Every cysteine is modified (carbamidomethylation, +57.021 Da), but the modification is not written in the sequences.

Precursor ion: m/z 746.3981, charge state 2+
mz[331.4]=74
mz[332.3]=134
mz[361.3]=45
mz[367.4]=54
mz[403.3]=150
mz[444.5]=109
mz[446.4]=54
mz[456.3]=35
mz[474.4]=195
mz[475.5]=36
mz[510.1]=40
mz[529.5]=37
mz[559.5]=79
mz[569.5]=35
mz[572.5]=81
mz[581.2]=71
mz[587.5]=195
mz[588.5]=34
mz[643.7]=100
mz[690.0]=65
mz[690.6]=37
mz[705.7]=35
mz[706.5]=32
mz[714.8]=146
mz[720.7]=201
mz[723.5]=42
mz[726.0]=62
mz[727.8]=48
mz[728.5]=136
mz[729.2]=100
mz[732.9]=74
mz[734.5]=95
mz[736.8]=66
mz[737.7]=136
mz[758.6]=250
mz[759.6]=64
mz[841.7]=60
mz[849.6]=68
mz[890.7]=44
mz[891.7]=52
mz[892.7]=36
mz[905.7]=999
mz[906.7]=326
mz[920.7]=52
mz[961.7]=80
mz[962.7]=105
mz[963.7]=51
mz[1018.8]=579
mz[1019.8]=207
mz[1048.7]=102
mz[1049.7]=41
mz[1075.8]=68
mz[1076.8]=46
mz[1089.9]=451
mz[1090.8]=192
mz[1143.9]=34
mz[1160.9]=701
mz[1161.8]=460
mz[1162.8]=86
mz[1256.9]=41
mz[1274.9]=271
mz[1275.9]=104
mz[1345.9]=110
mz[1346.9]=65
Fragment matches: {"905.7": "y(8)", "1160.9": "y(11)", "1018.8": "y(9)", "1089.9": "y(10)", "906.7": "y(8) M+1", "1274.9": "b(11)", "758.6": "y(7)", "1019.8": "y(9) M+1", "474.4": "b(4)", "587.5": "b(5)", "1090.8": "y(10) M+1", "403.3": "b(3)", "737.7": "p-H2O++", "332.3": "b(2)", "1345.9": "b(12)", "444.5": "y(4)", "1275.9": "b(11) M+1", "1048.7": "b(9)", "643.7": "y(6)", "734.5": "b(6)", "572.5": "y(5)", "559.5": "a(5)", "331.4": "y(3)", "581.2": "y(11)++", "849.6": "b(7)", "1346.9": "b(12) M+1", "759.6": "y(7) M+1", "446.4": "a(4)", "920.7": "b(8)", "1256.9": "b(11)-H2O", "1049.7": "b(9) M+1", "510.1": "y(9)++", "475.5": "b(4) M+1", "569.5": "b(5)-H2O", "588.5": "b(5) M+1"}
Putative peptide: LW[Dioxidation]AAIM[Oxidation]DAQLLAK
Match probability: 90%
Chemical formula: C67H110N16O20S | Calculated monoisotopic mass: 1490.7803 Da | Mass error: +0.9 ppm | Intensity explained: 73% | Protein: Bet v I/Major latex protein domain-containing protein (SELMODRAFT_164509, D8QP06) | Position in protein: 19-31 | Taxon: Selaginella moellendorffii | Precursor neutral mass: 1490.782 Da | Order not shown by the fragments: L1-W2

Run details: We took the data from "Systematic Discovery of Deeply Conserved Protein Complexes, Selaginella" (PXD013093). The specimen is from Selaginella moellendorffii. Sample conditions: run type: fraction series; material: green tissue; extract: native protein extract, size exclusion chromatography; fraction: SEC fraction 30. The protease used was trypsin. Spectrometer: Orbitrap Fusion Lumos. MS2 resolution: low (0.5 m/z tolerance).